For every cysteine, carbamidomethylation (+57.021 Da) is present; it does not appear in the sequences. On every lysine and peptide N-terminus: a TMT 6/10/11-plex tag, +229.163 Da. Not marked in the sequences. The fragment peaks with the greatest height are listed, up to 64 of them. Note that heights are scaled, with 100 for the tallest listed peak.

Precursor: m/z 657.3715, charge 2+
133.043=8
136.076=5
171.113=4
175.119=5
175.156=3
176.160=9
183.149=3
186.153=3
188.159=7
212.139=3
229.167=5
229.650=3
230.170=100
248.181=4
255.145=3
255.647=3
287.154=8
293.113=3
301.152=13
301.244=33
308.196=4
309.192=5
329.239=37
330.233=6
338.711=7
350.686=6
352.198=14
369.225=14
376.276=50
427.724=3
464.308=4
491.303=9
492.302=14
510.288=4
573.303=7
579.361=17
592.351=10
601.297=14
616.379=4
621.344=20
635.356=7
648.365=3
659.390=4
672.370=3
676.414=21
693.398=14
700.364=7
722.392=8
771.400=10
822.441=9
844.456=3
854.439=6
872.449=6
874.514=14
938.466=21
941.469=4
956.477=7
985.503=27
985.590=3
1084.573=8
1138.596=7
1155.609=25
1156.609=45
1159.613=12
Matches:
  VYETTDK [99%]
Monoisotopic mass: 1312.7280 Da | Share of listed intensity explained: 49% | Bonds covered: 6 of 6 | Observed mass: 1312.728 Da | Stretches of unproven order: none
Assignments:
* 230.17 = tag ion
* 376.28 = y1
* 329.24 = b1
* 301.24 = a1
* 985.50 = y6
* 938.47 = b6
* 621.34 = b3
* 492.30 = b2
* 693.40 = y4
* 592.35 = y3
* 822.44 = y5
* 491.30 = y2
* 722.39 = b4
* 136.08 = immonium Y
* 464.31 = a2
* 648.37 = prec-H2O(2+)

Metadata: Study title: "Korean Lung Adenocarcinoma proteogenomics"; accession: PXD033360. In terms of species, the sample is from Homo sapiens. Recorded for this sample: material: lung tissue; clinical group: never-smoker lung adenocarcinoma without EGFR or ALK alteration; extract: tryptic peptides, high-pH reversed-phase fraction, global proteome; fraction: 10. Digestion enzyme: trypsin. Acquired on Q Exactive with HCD.